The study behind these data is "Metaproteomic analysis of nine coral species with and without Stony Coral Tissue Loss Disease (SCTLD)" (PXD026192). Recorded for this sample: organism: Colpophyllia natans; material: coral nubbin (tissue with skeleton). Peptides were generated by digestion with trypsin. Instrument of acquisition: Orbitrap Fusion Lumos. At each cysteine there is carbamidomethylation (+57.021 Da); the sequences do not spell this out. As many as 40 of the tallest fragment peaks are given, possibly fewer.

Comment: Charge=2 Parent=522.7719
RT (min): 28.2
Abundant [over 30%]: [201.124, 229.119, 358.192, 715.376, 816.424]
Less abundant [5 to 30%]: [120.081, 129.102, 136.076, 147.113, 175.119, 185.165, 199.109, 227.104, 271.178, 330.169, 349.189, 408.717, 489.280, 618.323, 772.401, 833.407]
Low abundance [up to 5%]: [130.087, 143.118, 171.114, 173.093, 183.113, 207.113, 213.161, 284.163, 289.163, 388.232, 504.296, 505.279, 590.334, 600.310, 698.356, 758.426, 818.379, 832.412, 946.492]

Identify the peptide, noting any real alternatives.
{"DITPETVNR": "very strong, 99%"}

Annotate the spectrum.
715.376: y6 | 201.124: a2 | 358.192: y6^2+ | 229.119: b2 | 816.424: y7 | 489.280: y4 | 618.323: y5 | 175.119: y1 | 199.109: int(TP) | 408.717: y7^2+ | 330.169: b3 | 227.104: int(PE) | 349.189: y6-H2O^2+ | 698.356: y6-NH3 | 600.310: y5-H2O | 171.114: int(TP-CO) | 388.232: y3 | 289.163: y2

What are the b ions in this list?
b2 and b3.

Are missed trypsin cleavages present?
None.